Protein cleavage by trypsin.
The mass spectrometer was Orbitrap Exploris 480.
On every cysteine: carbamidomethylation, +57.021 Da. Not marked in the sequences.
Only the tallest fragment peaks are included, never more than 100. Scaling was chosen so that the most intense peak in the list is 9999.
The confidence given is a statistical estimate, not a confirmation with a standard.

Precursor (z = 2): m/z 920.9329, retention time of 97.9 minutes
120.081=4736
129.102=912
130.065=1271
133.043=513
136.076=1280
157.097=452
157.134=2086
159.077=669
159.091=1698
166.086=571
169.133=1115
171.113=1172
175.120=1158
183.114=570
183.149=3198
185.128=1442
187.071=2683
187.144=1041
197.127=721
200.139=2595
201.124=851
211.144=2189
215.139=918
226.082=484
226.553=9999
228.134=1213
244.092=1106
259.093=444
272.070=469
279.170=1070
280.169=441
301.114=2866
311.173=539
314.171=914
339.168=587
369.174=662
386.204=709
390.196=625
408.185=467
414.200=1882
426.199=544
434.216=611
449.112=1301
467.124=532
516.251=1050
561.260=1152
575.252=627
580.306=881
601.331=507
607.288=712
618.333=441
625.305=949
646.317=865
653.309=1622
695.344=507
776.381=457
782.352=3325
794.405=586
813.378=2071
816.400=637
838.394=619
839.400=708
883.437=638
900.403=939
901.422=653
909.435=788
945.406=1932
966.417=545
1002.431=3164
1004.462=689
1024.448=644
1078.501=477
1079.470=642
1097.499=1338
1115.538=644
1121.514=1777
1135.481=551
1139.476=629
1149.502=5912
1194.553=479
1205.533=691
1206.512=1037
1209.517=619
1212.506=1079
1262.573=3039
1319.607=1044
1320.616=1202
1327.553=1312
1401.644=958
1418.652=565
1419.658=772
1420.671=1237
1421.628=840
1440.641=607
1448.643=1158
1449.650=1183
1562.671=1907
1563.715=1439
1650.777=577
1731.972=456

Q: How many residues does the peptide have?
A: It contains 16 residues.

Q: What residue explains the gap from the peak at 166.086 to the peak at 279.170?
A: The match is leucine or isoleucine (L/I): gap 113.084, residue mass 113.084.

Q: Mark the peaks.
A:
  120.08 F immonium
  136.08 Y immonium
  157.13 a2
  166.09 y1
  185.13 b2
  279.17 y2
  301.11 int(GEN)
  314.17 b3
  414.20 int(LGEN)
  516.25 b5
  561.26 y5-H2O
  575.25 b10++
  653.31 b6
  782.35 b7
  838.39 b15++
  945.41 b8
  1002.43 b9
  1149.50 b10
  1262.57 b11
  1319.61 b12
  1320.62 b12 isotope
  1448.64 b13
  1449.65 b13 isotope
  1562.67 b14

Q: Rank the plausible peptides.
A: AIEMAHEYGFLGENIF
How sure: 99%